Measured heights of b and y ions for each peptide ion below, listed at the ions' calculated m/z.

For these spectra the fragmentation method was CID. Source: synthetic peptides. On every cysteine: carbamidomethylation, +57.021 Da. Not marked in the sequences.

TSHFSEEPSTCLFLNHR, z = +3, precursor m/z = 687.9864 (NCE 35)
213.614 10 y3(2+)
270.156 20 y4(2+)
312.178 74 y2
326.146 128 b3
343.690 83 y5(2+)
345.148 3 b6(2+)
400.232 63 y6(2+)
426.221 189 y3
458.196 33 b8(2+)
473.214 98 b4
480.248 76 y7(2+)
501.712 34 b9(2+)
530.771 101 y8(2+)
539.305 347 y4
552.236 27 b10(2+)
560.246 85 b5
574.287 38 y9(2+)
622.814 678 y10(2+)
632.251 83 b11(2+)
686.373 2 y5
751.856 187 y12(2+)
762.327 116 b13(2+)
795.372 999 y13(2+)
799.457 215 y6
818.332 323 b7
818.869 323 b14(2+)
875.891 42 b15(2+)
915.384 24 b8
937.436 81 y15(2+)
944.420 62 b16(2+)
959.488 147 y7
980.952 17 y16(2+)
1002.416 40 b9
1060.536 44 y8
1103.464 43 b10
1147.568 21 y9
1244.620 49 y10
1263.495 43 b11
1373.663 6 y11
1376.579 26 b12
1523.647 3 b13
1636.731 1 b14
1750.774 1 b15

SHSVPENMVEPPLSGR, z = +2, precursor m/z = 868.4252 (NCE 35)
312.130 36 b3
319.172 25 y3
411.199 126 b4
432.257 23 y4
491.227 7 b9(2+)
493.260 10 y9(2+)
508.251 22 b5
529.309 25 y5
550.282 10 y10(2+)
626.362 852 y6
637.294 28 b6
663.330 75 y12(2+)
709.343 10 b13(2+)
751.337 38 b7
755.405 225 y7
756.380 104 y14(2+)
781.369 17 b15(2+)
824.909 51 y15(2+)
854.473 83 y8
882.377 31 b8
981.446 118 b9
985.514 34 y9
1099.556 61 y10
1110.488 570 b10
1207.541 20 b11
1228.599 24 y11
1304.594 8 b12
1325.652 999 y12
1417.678 42 b13
1424.720 84 y13
1504.710 10 b14
1511.752 130 y14
1561.732 13 b15

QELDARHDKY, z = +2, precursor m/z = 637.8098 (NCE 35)
182.081 31 y1
258.108 166 b2
310.176 107 y2
357.182 803 b6(2+)
371.193 17 b3
395.204 39 y6(2+)
425.203 32 y3
425.712 32 b7(2+)
483.225 28 b8(2+)
509.259 20 y8(2+)
547.273 999 b9(2+)
562.262 33 y4
713.358 14 b6
718.363 11 y5
789.400 31 y6
850.417 25 b7
904.427 8 y7
965.444 83 b8
1017.511 10 y8
1093.538 52 b9
1146.554 11 y9

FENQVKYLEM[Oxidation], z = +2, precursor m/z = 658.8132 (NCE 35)
277.118 428 b2
295.096 180 y2
350.173 1 y5(2+)
391.161 79 b3
408.180 155 y3
455.227 13 b7(2+)
463.736 5 y7(2+)
511.769 21 b8(2+)
519.220 215 b4
520.758 278 y8(2+)
571.243 273 y4
576.290 45 b9(2+)
585.279 50 y9(2+)
618.288 574 b5
699.338 999 y5
746.383 115 b6
798.407 534 y6
909.446 163 b7
926.465 134 y7
1022.531 563 b8
1040.508 352 y8
1151.573 543 b9
1169.551 11 y9

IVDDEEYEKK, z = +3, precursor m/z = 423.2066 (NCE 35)
138.108 3 y2(2+)
147.113 2 y1
202.629 1 y3(2+)
213.160 69 b2
275.208 20 y2
284.160 10 y4(2+)
328.187 4 b3
348.682 10 y5(2+)
404.250 20 y3
413.203 30 y6(2+)
443.214 8 b4
470.717 34 y7(2+)
528.230 999 y8(2+)
567.314 9 y4
572.256 5 b5
696.356 4 y5
701.299 5 b6
825.399 3 y6
864.362 2 b7
940.426 1 y7
993.405 3 b8
1055.453 1 y8

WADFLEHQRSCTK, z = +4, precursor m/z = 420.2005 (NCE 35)
147.113 7 y1
217.780 3 y5(3+)
248.115 2 y4(2+)
248.160 2 y2
258.124 22 b2
260.466 1 y6(3+)
306.152 115 y7(3+)
326.166 14 y5(2+)
349.166 19 y8(3+)
373.151 10 b3
386.861 28 y9(3+)
390.195 87 y6(2+)
408.191 15 y3
424.204 1 b10(3+)
435.884 329 y10(3+)
450.206 11 b7(2+)
458.725 145 y7(2+)
474.226 523 y11(3+)
477.547 15 b11(3+)
495.223 5 y4
497.905 999 y12(3+)
511.230 65 b12(3+)
514.235 49 b8(2+)
520.219 11 b4
523.246 162 y8(2+)
579.788 64 y9(2+)
592.286 2 b9(2+)
633.303 4 b5
651.324 6 y5
653.322 114 y10(2+)
710.836 32 y11(2+)
715.817 10 b11(2+)
746.354 6 y12(2+)
762.346 2 b6
766.341 1 b12(2+)
779.383 2 y6
899.405 1 b7